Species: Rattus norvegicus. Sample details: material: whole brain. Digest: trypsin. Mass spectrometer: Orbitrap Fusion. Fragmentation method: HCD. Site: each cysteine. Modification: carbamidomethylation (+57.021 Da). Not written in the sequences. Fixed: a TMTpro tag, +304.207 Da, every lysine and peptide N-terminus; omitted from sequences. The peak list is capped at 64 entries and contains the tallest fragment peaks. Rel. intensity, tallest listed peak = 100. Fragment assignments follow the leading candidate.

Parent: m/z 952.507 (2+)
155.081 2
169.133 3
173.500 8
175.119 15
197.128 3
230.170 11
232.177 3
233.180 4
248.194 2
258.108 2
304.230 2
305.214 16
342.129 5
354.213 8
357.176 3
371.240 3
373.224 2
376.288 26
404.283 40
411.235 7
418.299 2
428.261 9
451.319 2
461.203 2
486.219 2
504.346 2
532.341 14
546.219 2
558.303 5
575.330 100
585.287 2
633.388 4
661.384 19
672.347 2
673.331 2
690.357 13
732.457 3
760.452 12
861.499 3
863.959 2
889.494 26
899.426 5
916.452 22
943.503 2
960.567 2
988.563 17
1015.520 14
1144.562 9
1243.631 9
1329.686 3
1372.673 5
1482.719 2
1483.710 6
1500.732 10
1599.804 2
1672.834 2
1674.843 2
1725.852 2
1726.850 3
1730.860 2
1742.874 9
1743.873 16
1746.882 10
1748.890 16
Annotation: y1 +R at 175.119, y3 +PV at 371.240, y4 +G at 428.261, y5 +F at 575.330, y6 +D at 690.357, y8 +PE at 916.452, y9 +V at 1015.520, y10 +E at 1144.562, y11 +V at 1243.631, y12 +E at 1372.673, y13 +Q at 1500.732, b1 +V at 404.283, b2 +Q at 532.341, b3 +E at 661.384, b4 +V at 760.452, b5 +E at 889.494, b6 +V at 988.563, b9 +PED at 1329.686, y3-NH3 at 354.213, y4-NH3 at 411.235, y5-NH3 at 558.303, y6-H2O at 672.347, y6-NH3 at 673.331, y8-NH3 at 899.426, y13-H2O at 1482.719, y13-NH3 at 1483.710, a1 at 376.288, a2 at 504.346, a3 at 633.388, a4 at 732.457, a5 at 861.499, a6 at 960.567, prec-H2O++ at 943.503, internal GP at 155.081, internal VP-CO at 169.133, internal VP at 197.128, internal QE at 258.108, internal PED at 342.129, internal QEV at 357.176, internal QEVE at 486.219, internal PEDFG at 546.219, whole tag at 305.214
Proposed peptide: VQEVEVPEDFGPVR
ID confidence: confident
Molecular formula: C79[13C]7H135N19[15N]2O27 | Theoretical neutral mass: 1903.0012 Da | Intensity explained: 81% | Cleavages seen: 11 of 13 | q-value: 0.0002 | Taxon: Rattus norvegicus | Precursor neutral mass: 1902.999 Da | Order not fixed by the main ion series: P7-E8, P12-V13